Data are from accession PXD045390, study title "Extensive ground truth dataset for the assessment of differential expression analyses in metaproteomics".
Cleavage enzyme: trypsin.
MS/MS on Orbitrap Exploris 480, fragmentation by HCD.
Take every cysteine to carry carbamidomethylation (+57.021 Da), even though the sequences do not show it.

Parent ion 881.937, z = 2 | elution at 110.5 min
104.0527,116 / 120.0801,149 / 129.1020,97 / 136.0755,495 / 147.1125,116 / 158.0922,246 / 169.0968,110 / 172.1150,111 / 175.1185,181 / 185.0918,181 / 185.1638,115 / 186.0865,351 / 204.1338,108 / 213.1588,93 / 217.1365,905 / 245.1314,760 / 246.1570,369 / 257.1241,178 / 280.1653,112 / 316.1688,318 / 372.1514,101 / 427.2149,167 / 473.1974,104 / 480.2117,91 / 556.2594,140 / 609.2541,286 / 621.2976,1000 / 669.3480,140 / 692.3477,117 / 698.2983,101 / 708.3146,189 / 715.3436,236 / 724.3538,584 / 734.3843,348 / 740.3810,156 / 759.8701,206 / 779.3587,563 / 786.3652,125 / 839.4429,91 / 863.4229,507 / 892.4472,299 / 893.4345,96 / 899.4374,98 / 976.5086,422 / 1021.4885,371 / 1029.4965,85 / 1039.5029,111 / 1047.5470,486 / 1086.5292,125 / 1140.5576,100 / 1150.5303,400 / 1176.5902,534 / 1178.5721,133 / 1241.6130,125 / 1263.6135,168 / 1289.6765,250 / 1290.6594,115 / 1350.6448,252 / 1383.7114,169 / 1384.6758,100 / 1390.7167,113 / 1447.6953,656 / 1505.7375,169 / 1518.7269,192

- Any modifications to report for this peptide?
  Yes. Modification list: oxidation on M13.

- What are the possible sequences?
  MIAPSLEEIAVEM(ox)EGK
Confidence: very strong
Also possible: n/a

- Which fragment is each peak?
  147.1125 y1
204.1338 y2
480.2117 y4
609.2541 y5
779.3587 y7
892.4472 y8
1021.4885 y9
1150.5303 y10
1263.6135 y11
1350.6448 y12
1447.6953 y13
724.3538 y13^2
1518.7269 y14
759.8701 y14^2
245.1314 b2
316.1688 b3
129.1020 y1-18
1086.5292 y10-64
692.3477 y13-64^2
715.3436 y13-18^2
217.1365 a2
169.0968 AP internal
185.0918 PS internal
427.2149 PSLE internal
556.2594 PSLEE internal
669.3480 PSLEEI internal
104.0527 M immonium
Apparently also in the isolation window: NAADTLEALEIPYDAR [z=2] - y1 175.1185, b2 186.0865, y2 246.1570, b3 257.1241, b4 372.1514, b5 473.1974, y5 621.2976, y6 734.3843, b8 786.3652, y7 863.4229, y8 976.5086, y9 1047.5470, y10 1176.5902, y11 1289.6765, y12 1390.7167, y13 1505.7375